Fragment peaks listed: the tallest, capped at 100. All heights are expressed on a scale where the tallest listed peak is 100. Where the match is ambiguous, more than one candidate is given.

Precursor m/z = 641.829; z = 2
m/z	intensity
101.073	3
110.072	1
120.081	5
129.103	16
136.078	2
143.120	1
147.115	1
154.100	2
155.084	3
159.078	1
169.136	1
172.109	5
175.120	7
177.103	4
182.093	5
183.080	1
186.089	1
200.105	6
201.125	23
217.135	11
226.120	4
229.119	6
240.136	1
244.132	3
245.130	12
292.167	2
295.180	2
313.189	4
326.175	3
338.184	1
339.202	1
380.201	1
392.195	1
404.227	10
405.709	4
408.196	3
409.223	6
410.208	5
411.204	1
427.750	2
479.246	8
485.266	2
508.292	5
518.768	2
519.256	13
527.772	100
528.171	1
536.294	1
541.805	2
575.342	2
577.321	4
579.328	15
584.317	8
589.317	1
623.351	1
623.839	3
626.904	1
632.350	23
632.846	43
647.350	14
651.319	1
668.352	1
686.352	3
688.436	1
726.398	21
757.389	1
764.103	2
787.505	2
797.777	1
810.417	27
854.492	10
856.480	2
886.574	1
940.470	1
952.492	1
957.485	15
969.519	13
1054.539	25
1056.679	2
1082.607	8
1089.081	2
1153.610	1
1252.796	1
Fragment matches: 120.08 -> imm F; 136.08 -> imm Y; 159.08 -> internal GT; 175.12 -> y1; 201.13 -> a2; 217.14 -> internal PF-CO; 229.12 -> b2; 244.13 -> internal KD; 245.13 -> internal PF; 292.17 -> internal YK; 326.18 -> b3; 404.23 -> y4; 405.71 -> y7++; 408.20 -> internal PFY; 479.25 -> y8++; 518.77 -> y9-H2O++; 519.26 -> y5; 527.77 -> y9++; 536.29 -> internal PFYK; 584.32 -> y10++; 647.35 -> y6; 651.32 -> internal PFYKD; 810.42 -> y7; 957.49 -> y8; 1054.54 -> y9
Likeliest peptide: DLPFYKDGTAR
Match confidence: secure, 99%
Modifications: none
Calculated mass: 1281.6354 Da
Intensity explained: 54%
Cleavages seen: 8 of 10
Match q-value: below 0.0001
Source protein: aminomethyltransferase (gcvT, A0A4P6HPX5)
Residues: 347-357
Observed mass: 1281.643 Da
Order not shown by the fragments: G8-A10
Another precursor seems to contribute: QALDKFAVAYR/2 at m/z 641.36, with 200.11 -> b2; 313.19 -> b3; 338.18 -> y2; 409.22 -> y3; 508.29 -> y4; 579.33 -> y5; 726.40 -> y6; 854.49 -> y7; 969.52 -> y8; 1082.61 -> y9

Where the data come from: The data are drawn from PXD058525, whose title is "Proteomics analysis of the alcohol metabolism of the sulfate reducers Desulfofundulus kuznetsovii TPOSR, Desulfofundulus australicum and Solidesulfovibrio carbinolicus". Conditions of this sample: material: cells; genotype: wild type; treatment: electron donor: methanol; dose: 20 mM; medium: sulfate basal medium with cobalt and vitamin B12; time: mid-exponential phase. The protease here was trypsin. Acquisition: HCD on Orbitrap Exploris 480.